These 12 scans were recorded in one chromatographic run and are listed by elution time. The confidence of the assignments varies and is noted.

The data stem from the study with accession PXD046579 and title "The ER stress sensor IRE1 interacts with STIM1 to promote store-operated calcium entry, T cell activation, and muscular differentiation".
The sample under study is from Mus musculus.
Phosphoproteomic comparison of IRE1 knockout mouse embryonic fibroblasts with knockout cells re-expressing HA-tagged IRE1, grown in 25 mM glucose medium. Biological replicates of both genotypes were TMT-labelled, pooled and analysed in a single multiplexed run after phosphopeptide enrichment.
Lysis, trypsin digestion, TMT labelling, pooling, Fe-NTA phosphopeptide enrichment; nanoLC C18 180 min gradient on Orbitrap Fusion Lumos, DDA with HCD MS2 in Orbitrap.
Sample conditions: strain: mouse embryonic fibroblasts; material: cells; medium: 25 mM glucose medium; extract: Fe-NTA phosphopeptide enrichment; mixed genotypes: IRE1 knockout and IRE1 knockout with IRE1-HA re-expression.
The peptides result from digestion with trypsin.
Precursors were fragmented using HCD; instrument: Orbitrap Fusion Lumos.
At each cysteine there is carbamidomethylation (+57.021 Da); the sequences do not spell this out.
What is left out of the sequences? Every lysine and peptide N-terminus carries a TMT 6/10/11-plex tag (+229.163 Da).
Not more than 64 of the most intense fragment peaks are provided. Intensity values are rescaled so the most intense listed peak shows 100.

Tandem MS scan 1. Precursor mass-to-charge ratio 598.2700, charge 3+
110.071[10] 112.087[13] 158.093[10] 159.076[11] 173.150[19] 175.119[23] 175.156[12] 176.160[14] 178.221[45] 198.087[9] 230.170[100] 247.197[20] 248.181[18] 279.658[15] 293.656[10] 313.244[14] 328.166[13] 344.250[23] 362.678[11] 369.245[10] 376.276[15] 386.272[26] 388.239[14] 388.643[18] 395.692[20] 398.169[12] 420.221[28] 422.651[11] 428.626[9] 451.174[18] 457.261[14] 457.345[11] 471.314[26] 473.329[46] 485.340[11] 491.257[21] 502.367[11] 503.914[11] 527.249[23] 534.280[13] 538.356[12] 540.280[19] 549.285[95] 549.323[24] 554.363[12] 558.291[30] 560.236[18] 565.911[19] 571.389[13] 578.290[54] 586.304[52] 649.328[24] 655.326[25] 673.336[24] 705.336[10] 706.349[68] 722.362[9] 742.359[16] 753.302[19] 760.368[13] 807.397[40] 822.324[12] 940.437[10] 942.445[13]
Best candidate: TGS[+79.9663]ESSQTGASATSGR, probability 0.95
Calculated mass: 1791.7839 Da | Mass error: +2.4 ppm | Protein match: Eukaryotic translation initiation factor 4B (Eif4b, Q8BGD9) | Protein positions: 420-435 | Stretches of unproven order: T1-G2, S3-Q7, T13-G15
Marked peaks:
112.087,imm R-NH3
158.093,y1-NH3
175.119,y1
230.170,intact tag
388.239,b2
395.692,y9-NH3++
420.221,y4
457.261,b3-H3PO4
491.257,y5
527.249,a3
578.290,y6
586.304,b4-H3PO4
649.328,y7
673.336,b5-H3PO4
706.349,y8
753.302,b5-H2O
760.368,b6-H3PO4
807.397,y9

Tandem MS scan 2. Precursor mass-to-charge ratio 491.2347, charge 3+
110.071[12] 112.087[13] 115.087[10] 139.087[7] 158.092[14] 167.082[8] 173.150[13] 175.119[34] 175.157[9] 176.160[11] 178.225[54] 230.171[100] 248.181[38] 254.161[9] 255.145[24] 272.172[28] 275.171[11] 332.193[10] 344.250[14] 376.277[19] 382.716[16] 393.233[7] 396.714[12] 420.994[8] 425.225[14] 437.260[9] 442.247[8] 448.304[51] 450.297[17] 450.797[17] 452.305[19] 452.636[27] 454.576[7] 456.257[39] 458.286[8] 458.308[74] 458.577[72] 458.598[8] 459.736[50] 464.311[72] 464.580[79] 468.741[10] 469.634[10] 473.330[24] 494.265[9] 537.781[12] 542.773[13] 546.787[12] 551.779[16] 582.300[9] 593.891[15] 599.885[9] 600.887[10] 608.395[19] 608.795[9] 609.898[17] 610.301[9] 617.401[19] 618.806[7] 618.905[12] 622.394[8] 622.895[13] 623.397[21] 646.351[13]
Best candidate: YRNEGS[+79.9663]PSPR, probability 0.98
Calculated mass: 1470.6819 Da | Mass error: +0.2 ppm | Protein match: Zinc finger CCCH domain-containing protein 13 (Zc3h13, E9Q784) | Protein positions: 902-911 | Stretches of unproven order: P7-S8
Marked peaks:
112.087,imm R-NH3
158.092,y1-NH3
175.119,y1
230.171,intact tag
254.161,y2-H2O
255.145,y2-NH3
272.172,y2
275.171,b2++
332.193,b3++
393.233,b1
396.714,b4++
425.225,b5++
456.257,y4
458.577,parent-H3PO4+++
459.736,b6-H3PO4++
551.779,b8-H3PO4++
582.300,y6-H3PO4
646.351,b3-NH3

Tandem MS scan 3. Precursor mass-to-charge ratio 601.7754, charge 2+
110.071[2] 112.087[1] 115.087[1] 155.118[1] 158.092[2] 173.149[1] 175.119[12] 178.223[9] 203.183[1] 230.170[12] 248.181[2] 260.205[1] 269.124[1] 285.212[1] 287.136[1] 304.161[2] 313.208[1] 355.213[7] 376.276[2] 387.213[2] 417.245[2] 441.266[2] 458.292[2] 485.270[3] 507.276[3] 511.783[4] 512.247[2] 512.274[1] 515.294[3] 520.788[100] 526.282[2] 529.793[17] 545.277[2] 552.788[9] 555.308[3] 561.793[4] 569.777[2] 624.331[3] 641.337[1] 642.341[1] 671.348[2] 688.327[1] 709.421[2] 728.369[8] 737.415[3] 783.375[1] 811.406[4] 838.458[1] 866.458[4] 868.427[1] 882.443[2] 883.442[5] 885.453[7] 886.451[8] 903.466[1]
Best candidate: M[+15.9949]GANS[+79.9663]LER, probability 0.90
Calculated mass: 1201.5365 Da | Mass error: -0.2 ppm | Protein match: Heterogeneous nuclear ribonucleoprotein M (Hnrnpm, Q9D0E1) | Stretches of unproven order: M1-S5
Marked peaks:
112.087,imm R-NH3
158.092,y1-NH3
175.119,y1
230.170,intact tag
287.136,y2-NH3
304.161,y2
417.245,y3
441.266,b3-CH4SO
552.788,parent-H3PO4++
555.308,b4-CH4SO
569.777,parent-CH4SO++
671.348,y6-H3PO4
688.327,b5-H3PO4
728.369,y7-H3PO4

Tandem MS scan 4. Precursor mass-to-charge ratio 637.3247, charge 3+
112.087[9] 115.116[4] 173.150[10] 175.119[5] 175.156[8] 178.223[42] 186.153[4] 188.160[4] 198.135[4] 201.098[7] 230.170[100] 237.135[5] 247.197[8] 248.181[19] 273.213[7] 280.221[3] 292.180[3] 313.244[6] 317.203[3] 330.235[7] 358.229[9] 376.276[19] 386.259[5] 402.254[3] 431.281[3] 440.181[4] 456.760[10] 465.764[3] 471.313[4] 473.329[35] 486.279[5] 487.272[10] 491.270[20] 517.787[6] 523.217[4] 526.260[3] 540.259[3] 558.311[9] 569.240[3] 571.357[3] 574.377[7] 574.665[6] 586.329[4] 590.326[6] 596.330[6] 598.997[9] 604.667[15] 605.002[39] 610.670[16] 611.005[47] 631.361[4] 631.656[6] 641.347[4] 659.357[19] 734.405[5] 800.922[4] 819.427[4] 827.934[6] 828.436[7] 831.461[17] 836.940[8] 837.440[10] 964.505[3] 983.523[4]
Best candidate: QEATPRS[+79.9663]PCTPK, probability 0.98
Calculated mass: 1908.9534 Da | Mass error: -0.6 ppm | Protein match: Microtubule-associated protein 1A (Map1a, Q9QYR6) | Protein positions: 1153-1164 | Stretches of unproven order: P5-R6
Marked peaks:
112.087,imm R-NH3
230.170,intact tag
330.235,a1
358.229,b1
376.276,y1
456.760,b6++
473.329,y2
487.272,b2
491.270,b7-H3PO4++
540.259,b7++
558.311,b3
574.377,y3
604.667,parent-H3PO4+++
631.361,a4
631.656,parent-NH3+++
641.347,b4-H2O
659.357,b4
734.405,y4
831.461,y5

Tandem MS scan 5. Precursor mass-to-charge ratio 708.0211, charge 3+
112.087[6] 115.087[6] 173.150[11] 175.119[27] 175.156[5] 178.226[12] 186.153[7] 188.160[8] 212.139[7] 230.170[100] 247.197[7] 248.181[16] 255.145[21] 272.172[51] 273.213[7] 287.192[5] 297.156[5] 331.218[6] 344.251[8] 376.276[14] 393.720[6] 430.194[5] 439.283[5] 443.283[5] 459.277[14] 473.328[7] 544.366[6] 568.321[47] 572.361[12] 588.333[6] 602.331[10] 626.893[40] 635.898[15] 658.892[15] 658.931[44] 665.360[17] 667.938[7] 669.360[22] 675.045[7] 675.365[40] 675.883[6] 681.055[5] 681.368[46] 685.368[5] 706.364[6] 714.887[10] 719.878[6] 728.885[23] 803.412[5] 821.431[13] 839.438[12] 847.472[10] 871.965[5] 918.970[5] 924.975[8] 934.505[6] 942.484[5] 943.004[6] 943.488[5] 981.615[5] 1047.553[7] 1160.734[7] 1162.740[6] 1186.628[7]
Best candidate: TQLSTSAERPSS[+79.9663]PAQPR, probability 0.65; TQLSTSAERPS[+79.9663]SPAQPR, probability 0.35
Positional isomers that this scan does not fully resolve.
Protein match: MRN complex-interacting protein (Mrnip, Q9D1F5) | Protein positions: 129-145
Marked peaks (top candidate):
112.087,imm R-NH3
175.119,y1
230.170,intact tag
255.145,y2-NH3
272.172,y2
297.156,internal-PAQ
331.218,b1
459.277,b2
544.366,a3
568.321,y5
572.361,b3
602.331,b9++
675.365,parent-H3PO4+++
685.368,b11-H2O++
728.885,b12-H3PO4++
821.431,y8-H3PO4
847.472,b6
1047.553,b8
1186.628,b9-NH3

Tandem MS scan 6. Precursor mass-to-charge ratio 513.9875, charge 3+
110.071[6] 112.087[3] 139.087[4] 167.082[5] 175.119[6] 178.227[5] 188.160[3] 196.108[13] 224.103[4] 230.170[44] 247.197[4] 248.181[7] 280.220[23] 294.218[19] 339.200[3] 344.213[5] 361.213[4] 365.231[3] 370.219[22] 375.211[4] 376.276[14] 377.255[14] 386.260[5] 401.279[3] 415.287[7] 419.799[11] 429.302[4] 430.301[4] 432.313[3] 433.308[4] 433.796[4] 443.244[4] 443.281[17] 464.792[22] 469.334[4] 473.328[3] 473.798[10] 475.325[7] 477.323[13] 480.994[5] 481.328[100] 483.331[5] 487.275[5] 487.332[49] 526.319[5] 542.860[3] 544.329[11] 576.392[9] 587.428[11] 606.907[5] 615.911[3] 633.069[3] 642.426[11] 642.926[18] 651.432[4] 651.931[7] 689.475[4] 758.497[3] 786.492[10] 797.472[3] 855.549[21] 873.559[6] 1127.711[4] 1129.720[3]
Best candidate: KPS[+79.9663]IVTK, probability 0.99
Calculated mass: 1538.9406 Da | Mass error: +0.1 ppm | Protein match: Transcriptional regulator ATRX (Atrx, Q61687) | Protein positions: 82-88 | Stretches of unproven order: P2-S3
Marked peaks:
230.170,intact tag
294.218,b1++
376.276,y1
377.255,b3-H3PO4++
433.796,b4-H3PO4++
477.323,y2
481.328,parent-H3PO4+++
483.331,b5-H3PO4++
576.392,y3
587.428,b1
689.475,y4
758.497,y5-H3PO4
855.549,y6-H3PO4

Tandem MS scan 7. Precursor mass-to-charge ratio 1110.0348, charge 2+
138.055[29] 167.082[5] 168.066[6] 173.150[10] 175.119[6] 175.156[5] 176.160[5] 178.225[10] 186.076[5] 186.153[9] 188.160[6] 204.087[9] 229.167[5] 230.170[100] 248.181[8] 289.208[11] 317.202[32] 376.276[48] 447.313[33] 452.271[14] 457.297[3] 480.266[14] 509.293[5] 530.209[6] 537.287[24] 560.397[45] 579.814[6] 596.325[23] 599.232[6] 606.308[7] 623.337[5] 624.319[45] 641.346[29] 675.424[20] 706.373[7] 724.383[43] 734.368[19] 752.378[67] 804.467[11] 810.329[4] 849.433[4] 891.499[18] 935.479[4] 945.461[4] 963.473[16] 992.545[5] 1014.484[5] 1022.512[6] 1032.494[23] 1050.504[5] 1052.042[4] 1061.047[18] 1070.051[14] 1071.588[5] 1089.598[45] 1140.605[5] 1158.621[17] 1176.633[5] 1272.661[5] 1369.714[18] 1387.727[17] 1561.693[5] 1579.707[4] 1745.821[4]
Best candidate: SYGSQPNS[+79.9663]PTSEDLAK, probability 0.99
Calculated mass: 2218.0561 Da | Mass error: -0.5 ppm | Protein match: Cingulin-like protein 1 (Cgnl1, Q6AW69) | Protein positions: 196-211 | Stretches of unproven order: none
Marked peaks:
230.170,intact tag
289.208,a1
317.202,b1
376.276,y1
447.313,y2
452.271,a2
480.266,b2
509.293,a3
530.209,internal-PTSED
537.287,b3
560.397,y3
579.814,y9-H3PO4++
596.325,a4
606.308,b4-H2O
624.319,b4
675.424,y4
724.383,a5
734.368,b5-H2O
752.378,b5
804.467,y5
849.433,b6
891.499,y6
935.479,a7
945.461,b7-H2O
963.473,b7
992.545,y7
1032.494,b8-H3PO4
1061.047,parent-H3PO4++
1071.588,y8-H2O
1089.598,y8
1158.621,y9-H3PO4
1272.661,y10-H3PO4
1369.714,y11-H3PO4
1561.693,b13-H3PO4
1745.821,b15-H3PO4

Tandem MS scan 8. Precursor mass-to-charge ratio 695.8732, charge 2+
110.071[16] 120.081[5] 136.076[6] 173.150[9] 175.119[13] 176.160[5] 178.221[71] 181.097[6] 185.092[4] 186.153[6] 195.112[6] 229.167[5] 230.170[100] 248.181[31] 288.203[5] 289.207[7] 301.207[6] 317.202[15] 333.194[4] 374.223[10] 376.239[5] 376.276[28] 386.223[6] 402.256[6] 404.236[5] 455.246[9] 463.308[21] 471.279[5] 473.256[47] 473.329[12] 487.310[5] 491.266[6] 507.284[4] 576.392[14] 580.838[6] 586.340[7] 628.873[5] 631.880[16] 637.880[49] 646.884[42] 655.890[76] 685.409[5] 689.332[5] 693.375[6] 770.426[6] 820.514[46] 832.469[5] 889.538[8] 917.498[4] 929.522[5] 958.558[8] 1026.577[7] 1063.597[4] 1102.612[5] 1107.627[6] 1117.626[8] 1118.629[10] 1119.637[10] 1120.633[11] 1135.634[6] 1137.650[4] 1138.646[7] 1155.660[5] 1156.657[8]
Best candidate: SSS[+79.9663]PFLSK, probability 0.98
Calculated mass: 1389.7311 Da | Mass error: +0.6 ppm | Protein match: Cyclin-dependent kinase 12 (Cdk12, Q14AX6) | Protein positions: 331-338 | Stretches of unproven order: P4-F5
Marked peaks:
120.081,imm F
230.170,intact tag
289.207,a1
317.202,b1
376.239,a2
376.276,y1
386.223,b2-H2O
404.236,b2
463.308,y2
473.256,b3-H3PO4
576.392,y3
646.884,parent-H3PO4++
820.514,y5
889.538,y6-H3PO4
917.498,b7-H3PO4

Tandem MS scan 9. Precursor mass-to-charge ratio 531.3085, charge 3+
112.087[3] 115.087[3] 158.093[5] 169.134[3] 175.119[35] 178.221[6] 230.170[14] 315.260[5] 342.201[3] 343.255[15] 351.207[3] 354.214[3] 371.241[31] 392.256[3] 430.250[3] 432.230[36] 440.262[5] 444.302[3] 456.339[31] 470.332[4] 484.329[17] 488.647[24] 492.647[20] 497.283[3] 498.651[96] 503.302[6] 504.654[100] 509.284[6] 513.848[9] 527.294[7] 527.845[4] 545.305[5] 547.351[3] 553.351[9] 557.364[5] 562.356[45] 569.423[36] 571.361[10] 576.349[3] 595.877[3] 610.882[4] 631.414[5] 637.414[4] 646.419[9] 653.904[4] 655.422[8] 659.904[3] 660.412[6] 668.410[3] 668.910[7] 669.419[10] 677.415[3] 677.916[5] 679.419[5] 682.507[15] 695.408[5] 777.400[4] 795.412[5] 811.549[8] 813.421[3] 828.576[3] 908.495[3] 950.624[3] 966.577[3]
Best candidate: LLLLERSS[+79.9663]PVR, probability 0.98
Calculated mass: 1590.9061 Da | Mass error: -1.5 ppm | Protein match: RNA-binding protein 15 (Rbm15, Q0VBL3) | Protein positions: 694-704 | Stretches of unproven order: P9-V10
Marked peaks:
112.087,imm R-NH3
158.093,y1-NH3
175.119,y1
230.170,intact tag
315.260,a1
342.201,y6-H3PO4++
343.255,b1
354.214,y3-NH3
371.241,y3
440.262,y4-H3PO4
456.339,b2
484.329,b6++
498.651,parent-H3PO4+++
527.294,y5-H3PO4
527.845,b7++
562.356,b8-H3PO4++
569.423,b3
576.349,y10-H3PO4++
610.882,b9-H3PO4++
660.412,b10-H3PO4++
682.507,b4
811.549,b5
950.624,b6-NH3

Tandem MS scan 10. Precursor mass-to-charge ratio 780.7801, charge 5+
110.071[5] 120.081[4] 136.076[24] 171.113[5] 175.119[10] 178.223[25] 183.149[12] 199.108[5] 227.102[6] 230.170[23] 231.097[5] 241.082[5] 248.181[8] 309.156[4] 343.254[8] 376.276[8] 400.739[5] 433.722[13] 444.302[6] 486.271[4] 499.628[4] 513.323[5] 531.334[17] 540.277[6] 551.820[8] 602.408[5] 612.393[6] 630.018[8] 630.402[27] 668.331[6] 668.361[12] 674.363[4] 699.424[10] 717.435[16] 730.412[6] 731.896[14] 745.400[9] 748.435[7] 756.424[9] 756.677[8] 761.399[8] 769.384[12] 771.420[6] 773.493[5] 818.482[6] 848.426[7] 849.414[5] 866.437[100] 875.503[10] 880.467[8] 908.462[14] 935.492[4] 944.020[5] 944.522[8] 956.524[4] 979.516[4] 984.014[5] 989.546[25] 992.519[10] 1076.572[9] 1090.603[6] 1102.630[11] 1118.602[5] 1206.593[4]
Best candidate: ITSVSTGNLCTEEQS[+79.9663]PPPRPEAYPIPTQTYTR, probability 0.85; ITSVSTGNLCT[+79.9663]EEQSPPPRPEAYPIPTQTYTR, probability 0.15
Positional isomers that this scan does not fully resolve.
Calculated mass: 3898.8651 Da | Mass error: -0.3 ppm | Protein match: Afadin (Afdn, Q9QZQ1) | Protein positions: 1197-1228 | Stretches of unproven order: C10-S15, P16-Y23, T29-T31
Marked peaks (top candidate):
136.076,imm Y
171.113,internal-PT-CO
175.119,y1
199.108,internal-PT
227.102,internal-PE
230.170,intact tag
231.097,internal-TE
343.254,b1
433.722,y7++
444.302,b2
513.323,b3-H2O
531.334,b3
540.277,y4
602.408,a4
612.393,b4-H2O
630.402,b4
668.331,y5
674.363,internal-PPPRPE
699.424,b5-H2O
717.435,b5
769.384,y6
818.482,b6
848.426,y7-H2O
849.414,y7-NH3
866.437,y7
875.503,b7
979.516,y8
984.014,y17-NH3++
989.546,b8
992.519,y17++
1076.572,y9
1102.630,b9

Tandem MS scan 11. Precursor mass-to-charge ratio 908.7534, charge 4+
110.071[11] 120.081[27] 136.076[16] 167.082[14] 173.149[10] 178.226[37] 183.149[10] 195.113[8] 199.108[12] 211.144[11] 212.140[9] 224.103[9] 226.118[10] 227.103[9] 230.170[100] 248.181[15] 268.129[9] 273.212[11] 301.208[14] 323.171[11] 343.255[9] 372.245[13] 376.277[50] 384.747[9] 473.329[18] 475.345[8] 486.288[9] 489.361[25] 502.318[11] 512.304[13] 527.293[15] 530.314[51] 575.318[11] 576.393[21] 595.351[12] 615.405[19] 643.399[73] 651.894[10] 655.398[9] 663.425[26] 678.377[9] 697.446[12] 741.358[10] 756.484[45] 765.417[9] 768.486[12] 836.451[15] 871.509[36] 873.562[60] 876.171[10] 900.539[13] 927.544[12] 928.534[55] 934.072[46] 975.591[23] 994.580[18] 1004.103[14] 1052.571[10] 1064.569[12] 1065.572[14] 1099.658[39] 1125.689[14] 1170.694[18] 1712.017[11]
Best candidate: AAGTLLNGPPQFSTT[+79.9663]PEIKAPEPLSSLK, probability 0.90; AAGTLLNGPPQFS[+79.9663]TTPEIKAPEPLSSLK, probability 0.05
Positional isomers that this scan does not fully resolve.
Calculated mass: 3630.9883 Da | Mass error: -1.0 ppm | Protein match: CCR4-NOT transcription complex subunit 3 (Cnot3, Q8K0V4) | Protein positions: 515-542 | Stretches of unproven order: G3-T4, N7-G8, P9-T15, P16-K19, P21-E22, P23-L24
Marked peaks (top candidate):
120.081,imm F
183.149,internal-PL-CO
195.113,internal-PP
199.108,internal-PE-CO
211.144,internal-PL
226.118,internal-PQ
227.103,internal-PE
230.170,intact tag
273.212,a1
301.208,b1
323.171,internal-PPQ
372.245,b2
376.277,y1
489.361,y2
502.318,a4
512.304,b4-H2O
530.314,b4
576.393,y3
615.405,a5
643.399,b5
655.398,internal-KAPE
663.425,y4
697.446,internal-PEIK
756.484,b6
768.486,internal-PEIKA
873.562,y6
927.544,b8
934.072,y13++
975.591,y14-H3PO4++
1099.658,y8
1170.694,y9

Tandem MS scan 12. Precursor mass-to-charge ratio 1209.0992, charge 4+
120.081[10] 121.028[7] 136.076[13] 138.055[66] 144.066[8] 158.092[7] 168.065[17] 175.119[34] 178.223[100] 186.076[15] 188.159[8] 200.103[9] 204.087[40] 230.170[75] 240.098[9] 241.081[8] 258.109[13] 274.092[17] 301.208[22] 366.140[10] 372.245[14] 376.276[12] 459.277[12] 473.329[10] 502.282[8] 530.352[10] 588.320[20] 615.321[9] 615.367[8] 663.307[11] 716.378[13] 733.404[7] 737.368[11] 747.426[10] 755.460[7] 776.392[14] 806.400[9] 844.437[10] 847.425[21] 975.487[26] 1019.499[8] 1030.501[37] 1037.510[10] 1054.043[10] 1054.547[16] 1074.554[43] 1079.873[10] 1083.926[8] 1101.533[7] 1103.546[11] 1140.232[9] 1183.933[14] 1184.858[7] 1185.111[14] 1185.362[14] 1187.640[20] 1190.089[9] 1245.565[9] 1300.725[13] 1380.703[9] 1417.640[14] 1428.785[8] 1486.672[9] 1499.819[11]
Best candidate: AASEQQADASGGDSPKDES[+79.9663]KPPYSYAQLIVQAISSAQDR, probability 0.50; AASEQQADASGGDSPKDESKPPYS[+79.9663]YAQLIVQAISSAQDR, probability 0.20; AASEQQADASGGDS[+79.9663]PKDESKPPYSYAQLIVQAISSAQDR, probability 0.15; AASEQQADASGGDSPKDESKPPY[+79.9663]SYAQLIVQAISSAQDR, probability 0.05
Positional isomers that this scan does not fully resolve.
Protein match: Forkhead box protein K1 (Foxk1, P42128) | Protein positions: 272-310
Marked peaks (top candidate):
136.076,imm Y
158.092,y1-NH3
175.119,y1
230.170,intact tag
258.109,internal-ADA
301.208,b1
372.245,b2
459.277,b3
588.320,b4
663.307,y6
716.378,b5
776.392,y7
844.437,b6
847.425,y8
975.487,y9
1030.501,b8
1037.510,b17++
1054.043,y19++
1054.547,y19++ 13C
1074.554,y10
1101.533,b9
1187.640,y11
1300.725,y12
1380.703,y22++
1417.640,b13
1428.785,y13
1486.672,b14-H2O
1499.819,y14